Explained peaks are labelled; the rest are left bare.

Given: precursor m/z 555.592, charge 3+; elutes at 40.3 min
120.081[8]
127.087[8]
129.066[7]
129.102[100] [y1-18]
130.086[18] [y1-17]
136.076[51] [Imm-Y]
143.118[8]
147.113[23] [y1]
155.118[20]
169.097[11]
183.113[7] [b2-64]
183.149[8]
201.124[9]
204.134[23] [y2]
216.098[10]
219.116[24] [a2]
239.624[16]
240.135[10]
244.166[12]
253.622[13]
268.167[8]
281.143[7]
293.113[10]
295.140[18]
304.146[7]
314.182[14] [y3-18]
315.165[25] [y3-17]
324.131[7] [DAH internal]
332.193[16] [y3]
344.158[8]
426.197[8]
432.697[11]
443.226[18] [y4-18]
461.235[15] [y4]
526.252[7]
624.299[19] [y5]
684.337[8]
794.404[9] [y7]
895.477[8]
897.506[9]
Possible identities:
1) M[Oxidation]VDAHTAEGLYEQGK | 90%
Modifications: oxidation on M1; From protein: Glycine reductase complex protein GrdC (grdC, Q73R51); Neutral mass: 1663.754 Da; Residues the ladder does not order: M1-E8, G9-L10

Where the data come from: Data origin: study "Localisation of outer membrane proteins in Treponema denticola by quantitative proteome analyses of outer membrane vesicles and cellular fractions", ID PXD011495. The sample was taken from Treponema denticola ATCC 35405. Recorded for this sample: strain: ATCC 35405. Enzyme: trypsin. Instrument: Q Exactive (fragmentation by HCD).